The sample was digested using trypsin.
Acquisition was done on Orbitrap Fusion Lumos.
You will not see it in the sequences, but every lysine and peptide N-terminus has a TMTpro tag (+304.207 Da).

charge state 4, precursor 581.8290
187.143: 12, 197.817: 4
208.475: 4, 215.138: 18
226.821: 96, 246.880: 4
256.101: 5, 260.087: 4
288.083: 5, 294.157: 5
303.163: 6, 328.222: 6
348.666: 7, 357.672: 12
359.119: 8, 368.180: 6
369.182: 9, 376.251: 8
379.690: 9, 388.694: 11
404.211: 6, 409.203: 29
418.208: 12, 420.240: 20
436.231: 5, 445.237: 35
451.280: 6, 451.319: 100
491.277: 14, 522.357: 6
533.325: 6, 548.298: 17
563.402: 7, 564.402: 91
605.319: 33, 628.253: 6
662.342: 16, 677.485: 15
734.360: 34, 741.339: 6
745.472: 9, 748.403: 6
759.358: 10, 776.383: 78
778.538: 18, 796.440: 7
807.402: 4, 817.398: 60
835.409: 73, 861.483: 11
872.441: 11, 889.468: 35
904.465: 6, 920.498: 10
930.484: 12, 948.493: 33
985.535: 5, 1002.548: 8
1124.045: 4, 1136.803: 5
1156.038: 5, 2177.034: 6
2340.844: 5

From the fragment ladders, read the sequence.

Precursor neutral mass is 2323.287 Da (m/z 581.8290, charge state 4+).

With water plus a proton (19.018) as the starting point, the y ladder from the C-terminus reads:
y1 451.319: +432.301 = K(+304.21)
y2 564.402: +113.083 = L/I
y3 677.485: +113.083 = L/I
y4 778.538: +101.053 = T
Mass difference, last y ion to MH+: 1545.76 = residues not identified by this step

For the b series, read from the N-terminus and start from a proton (1.007):
b1 420.240: +419.233 = D with the terminal +304.21
b2 491.277: +71.037 = A
b3 605.319: +114.042 = N
b4 662.342: +57.023 = G
b5 776.383: +114.041 = N
b6 889.468: +113.085 = L/I
b7 1002.548: +113.080 = L/I

Across the two ladders, b 1002.548 to the complement of y 778.538: 544.22 = residues not identified by this step

Reading, N- to C-terminus: DANGNLL[544.22 Da]TLLK (unresolved stretches are given as masses). Read L as L or I.

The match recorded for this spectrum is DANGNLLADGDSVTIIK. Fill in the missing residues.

- ADGDSV: calculated 544.213, observed 544.22
Whole peptide: calculated 2323.288 Da, measured 2323.287.

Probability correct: 0.99
Peak annotations: 451.319 y1 +K, 564.402 y2 +I, 677.485 y3 +I, 778.538 y4 +T, 420.240 b1 +D, 491.277 b2 +A, 605.319 b3 +N, 662.342 b4 +G, 776.383 b5 +N, 889.468 b6 +L, 1002.548 b7 +L, 759.358 b5-NH3, 872.441 b6-NH3, 187.143 int(TI-CO), 215.138 int(TI), 260.087 int(GDS), 288.083 int(DGD), 328.222 int(TII), 359.119 int(ADGD)